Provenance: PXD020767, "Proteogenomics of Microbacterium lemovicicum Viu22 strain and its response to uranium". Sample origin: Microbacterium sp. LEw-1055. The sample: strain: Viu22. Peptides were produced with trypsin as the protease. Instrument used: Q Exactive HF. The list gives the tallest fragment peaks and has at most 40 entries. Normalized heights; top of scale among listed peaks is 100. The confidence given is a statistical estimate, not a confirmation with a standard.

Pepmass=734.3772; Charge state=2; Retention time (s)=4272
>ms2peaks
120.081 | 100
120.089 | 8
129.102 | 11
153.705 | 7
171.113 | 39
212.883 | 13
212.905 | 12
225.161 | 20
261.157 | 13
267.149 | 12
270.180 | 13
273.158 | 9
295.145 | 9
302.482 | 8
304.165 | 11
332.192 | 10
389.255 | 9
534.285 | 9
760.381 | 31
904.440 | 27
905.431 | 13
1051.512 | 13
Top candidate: IGVFFGSPETTAGGK
Probability correct: 0.99
Lower-ranked matches: -
Calculated monoisotopic mass: 1466.7405 Da
Share of listed intensity explained: 75%
Bond coverage: 8 of 14
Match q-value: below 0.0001
Order not fixed by the main ion series: I1-G2, G6-S7, P8-E9, G13-K15
Ion assignments: 120.08 [imm. F]; 171.11 [b2]; 760.38 [y8]; 904.44 [y10]; 270.18 [b3]; 1051.51 [y11]; 261.16 [y3]; 267.15 [FF-CO internal]; 129.10 [y1-H2O]; 304.17 [GVF internal]; 332.19 [y4]; 534.29 [y6]; 295.15 [FF internal]